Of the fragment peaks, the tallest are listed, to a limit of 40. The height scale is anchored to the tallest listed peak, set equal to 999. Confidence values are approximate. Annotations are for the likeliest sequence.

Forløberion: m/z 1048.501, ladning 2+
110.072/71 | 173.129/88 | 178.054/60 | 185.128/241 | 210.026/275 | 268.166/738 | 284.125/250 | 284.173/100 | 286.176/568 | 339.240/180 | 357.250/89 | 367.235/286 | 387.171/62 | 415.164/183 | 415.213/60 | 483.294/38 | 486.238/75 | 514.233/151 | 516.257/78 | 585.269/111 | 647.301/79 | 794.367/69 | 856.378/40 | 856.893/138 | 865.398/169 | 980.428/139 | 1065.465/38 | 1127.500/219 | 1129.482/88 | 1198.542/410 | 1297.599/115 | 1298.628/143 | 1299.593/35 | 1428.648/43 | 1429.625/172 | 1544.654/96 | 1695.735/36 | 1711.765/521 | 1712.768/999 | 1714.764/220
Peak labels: 110.07 = imm H; 185.13 = b2; 268.17 = b3-H2O; 284.13 = int(PAD); 284.17 = y2; 286.18 = b3; 367.24 = b4-H2O; 415.16 = int(PADM); 415.21 = y3; 514.23 = int(PADMV); 516.26 = y4; 585.27 = int(PADMVA); 647.30 = y5; 794.37 = y6; 856.38 = y15++; 865.40 = y7; 980.43 = y8; 1127.50 = y9; 1198.54 = y10; 1297.60 = y11; 1428.65 = y12; 1711.77 = y15; 1712.77 = y15 13C
Plausible peptides:
1. LATVPADMVAFDAFMTMHK, high, 99%
Mods: none
Elemental formula: C94H146N22O26S3
Monoisotopic mass: 2094.9941 Da
Cleavages seen: 14 of 18
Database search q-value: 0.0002
Protein's organism: Acanthamoeba castellanii
Residues whose order the peaks leave open: L1-A2, P5-D7, H18-K19

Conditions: The specimen is from Acanthamoeba castellanii str. Neff. Conditions of this sample: strain: Neff; material: purified mature cyst walls. The enzyme used for digestion was trypsin.